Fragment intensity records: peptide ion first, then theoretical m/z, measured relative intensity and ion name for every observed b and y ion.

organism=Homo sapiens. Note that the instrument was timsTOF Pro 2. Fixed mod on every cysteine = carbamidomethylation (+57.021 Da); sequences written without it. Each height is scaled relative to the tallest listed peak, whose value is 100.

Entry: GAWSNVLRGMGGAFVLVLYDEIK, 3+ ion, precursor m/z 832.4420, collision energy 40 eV
315.145 : 57 = b3,
402.177 : 52 = b4,
442.741 : 67 = b8++,
471.251 : 69 = b9++,
504.266 : 58 = y4,
565.282 : 5 = b11++,
593.793 : 51 = b12++,
615.289 : 27 = b6,
629.311 : 100 = b13++,
667.330 : 59 = y5,
702.846 : 62 = b14++,
728.373 : 56 = b7,
752.380 : 58 = b15++,
780.414 : 88 = y6,
808.922 : 49 = b16++,
858.456 : 35 = b17++,
879.482 : 89 = y7,
884.474 : 72 = b8,
884.477 : 22 = y16++,
914.998 : 33 = b18++,
941.019 : 37 = y17++,
941.495 : 65 = b9,
992.566 : 56 = y8,
1047.574 : 44 = y19++,
1072.536 : 24 = b10,
1091.090 : 84 = y20++,
1091.635 : 46 = y9,
1129.557 : 39 = b11,
1186.579 : 11 = b12,
1238.703 : 25 = y10,
1257.616 : 9 = b13,
1309.740 : 51 = y11,
1366.762 : 34 = y12,
1404.684 : 5 = b14

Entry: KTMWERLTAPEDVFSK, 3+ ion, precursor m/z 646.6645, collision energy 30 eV
361.190 : 66 = b3,
480.282 : 54 = y4,
559.295 : 100 = b9++,
789.402 : 49 = y13++,
821.404 : 26 = y7,
852.924 : 70 = b14++,
896.440 : 55 = b15++,
905.446 : 70 = y15++

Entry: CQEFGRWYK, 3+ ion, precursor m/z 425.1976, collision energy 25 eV
289.096 : 54 = b2,
310.176 : 72 = y2,
355.193 : 100 = y5++,
418.139 : 88 = b3,
428.727 : 83 = y6++,
493.248 : 99 = y7++,
557.277 : 8 = y8++,
709.378 : 44 = y5,
778.330 : 67 = b6,
964.409 : 79 = b7,
985.489 : 18 = y7

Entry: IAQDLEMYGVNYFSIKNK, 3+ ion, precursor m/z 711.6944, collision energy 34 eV
261.156 : 59 = y2,
313.187 : 43 = b3,
368.721 : 75 = y6++,
389.251 : 47 = y3,
428.214 : 46 = b4,
502.335 : 27 = y4,
507.274 : 60 = y8++,
541.298 : 46 = b5,
556.809 : 50 = y9++,
585.319 : 100 = y10++,
589.367 : 64 = y5,
666.851 : 10 = y11++,
670.341 : 37 = b6,
732.371 : 51 = y12++,
736.435 : 58 = y6,
796.893 : 50 = y13++,
801.381 : 27 = b7,
853.435 : 51 = y14++,
899.499 : 50 = y7,
910.948 : 27 = y15++,
964.444 : 27 = b8,
974.977 : 62 = y16++,
993.985 : 64 = b17++,
1010.496 : 83 = y17++,
1013.541 : 48 = y8,
1021.466 : 10 = b9,
1112.610 : 27 = y9,
1169.631 : 60 = y10,
1332.695 : 54 = y11,
1397.641 : 14 = b12,
1463.735 : 11 = y12

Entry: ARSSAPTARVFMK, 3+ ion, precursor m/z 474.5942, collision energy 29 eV
228.146 : 31 = b2,
278.153 : 25 = y2,
315.178 : 23 = b3,
336.177 : 33 = b7++,
402.210 : 48 = b4,
425.222 : 20 = y3,
449.746 : 93 = b9++,
473.247 : 80 = b5,
475.268 : 100 = y8++,
499.281 : 35 = b10++,
510.787 : 48 = y9++,
524.290 : 17 = y4,
554.303 : 29 = y10++,
572.815 : 22 = b11++,
597.819 : 30 = y11++,
638.335 : 83 = b12++,
671.347 : 24 = b7,
680.391 : 19 = y5,
742.384 : 21 = b8,
751.428 : 5 = y6,
852.476 : 35 = y7,
949.529 : 16 = y8,
1144.622 : 9 = b11

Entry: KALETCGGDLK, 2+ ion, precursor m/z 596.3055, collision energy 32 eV
260.197 : 100 = y2,
313.223 : 54 = b3,
375.224 : 56 = y3,
432.245 : 56 = y4,
442.266 : 28 = b4,
489.267 : 23 = y5,
543.314 : 35 = b5,
649.297 : 24 = y6,
703.344 : 58 = b6,
750.345 : 81 = y7,
760.366 : 38 = b7,
817.387 : 65 = b8,
879.388 : 45 = y8,
932.414 : 55 = b9,
992.472 : 50 = y9,
1045.498 : 53 = b10,
1063.509 : 66 = y10

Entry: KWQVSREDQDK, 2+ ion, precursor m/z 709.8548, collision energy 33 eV
443.240 : 93 = b3,
505.225 : 66 = y4,
542.309 : 86 = b4,
634.268 : 100 = y5,
914.484 : 76 = b7,
976.469 : 78 = y8,
1029.511 : 31 = b8,
1104.528 : 38 = y9,
1157.570 : 22 = b9,
1290.607 : 41 = y10

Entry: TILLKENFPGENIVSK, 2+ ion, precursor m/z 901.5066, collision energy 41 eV
333.213 : 100 = y3,
441.307 : 68 = b4,
689.383 : 44 = y6,
698.445 : 10 = b6,
812.488 : 61 = b7,
843.457 : 67 = y8,
959.556 : 67 = b8,
990.525 : 76 = y9,
1104.568 : 67 = y10,
1233.611 : 58 = y11,
1356.716 : 25 = b12,
1361.706 : 18 = y12,
1474.790 : 50 = y13

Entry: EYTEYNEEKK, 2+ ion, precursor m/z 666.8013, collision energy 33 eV
275.208 : 92 = y2,
293.113 : 87 = b2,
394.161 : 100 = b3,
404.250 : 47 = y3,
533.293 : 92 = y4,
647.336 : 94 = y5,
686.267 : 23 = b5,
810.399 : 84 = y6,
939.442 : 80 = y7,
1040.490 : 84 = y8,
1186.490 : 55 = b9

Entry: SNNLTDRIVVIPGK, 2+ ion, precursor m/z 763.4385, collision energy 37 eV
301.187 : 100 = y3,
414.271 : 76 = y4,
429.209 : 31 = b4,
513.340 : 35 = y5,
645.284 : 41 = b6,
801.385 : 27 = b7,
881.593 : 34 = y8,
914.469 : 21 = b8,
996.620 : 28 = y9,
1013.537 : 40 = b9,
1097.668 : 21 = y10,
1112.606 : 51 = b10,
1225.690 : 48 = b11,
1379.764 : 16 = b13

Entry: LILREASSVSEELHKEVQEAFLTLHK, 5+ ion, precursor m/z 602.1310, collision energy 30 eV
284.172 : 37 = y2,
306.197 : 100 = y5++,
379.732 : 38 = y6++,
392.240 : 72 = b7++,
397.256 : 38 = y3,
496.361 : 55 = b4,
498.303 : 97 = y4,
543.801 : 69 = y9++,
611.388 : 56 = y5,
625.403 : 30 = b5,
657.856 : 92 = y11++,
696.440 : 44 = b6,
714.391 : 69 = b13++,
721.904 : 68 = y12++,
758.456 : 26 = y6,
783.472 : 41 = b7,
790.433 : 72 = y13++,
829.493 : 50 = y7,
870.504 : 54 = b8,
958.536 : 21 = y8,
969.573 : 40 = b9,
976.018 : 55 = y16++,
1019.534 : 71 = y17++,
1069.068 : 30 = y18++,
1086.594 : 35 = y9,
1314.690 : 31 = b12

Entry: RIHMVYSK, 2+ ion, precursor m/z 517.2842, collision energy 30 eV
234.145 : 68 = y2,
397.208 : 77 = y3,
407.251 : 62 = b3,
496.277 : 57 = y4,
538.292 : 87 = b4,
627.317 : 66 = y5,
637.360 : 100 = b5,
764.376 : 63 = y6,
800.424 : 43 = b6,
887.456 : 34 = b7

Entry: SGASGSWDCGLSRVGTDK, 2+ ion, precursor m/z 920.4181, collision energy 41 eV
519.277 : 83 = y5,
633.263 : 93 = b7,
675.378 : 51 = y6,
748.290 : 100 = b8,
932.516 : 47 = y9,
1092.547 : 59 = y10,
1207.574 : 60 = y11,
1480.685 : 82 = y13

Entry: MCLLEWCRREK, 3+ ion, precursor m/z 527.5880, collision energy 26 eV
292.078 : 51 = b2,
374.698 : 46 = y5++,
405.162 : 21 = b3,
467.737 : 25 = y6++,
532.259 : 45 = y7++,
588.801 : 57 = y8++,
645.343 : 100 = y9++,
647.289 : 56 = b5,
725.358 : 52 = y10++,
833.368 : 23 = b6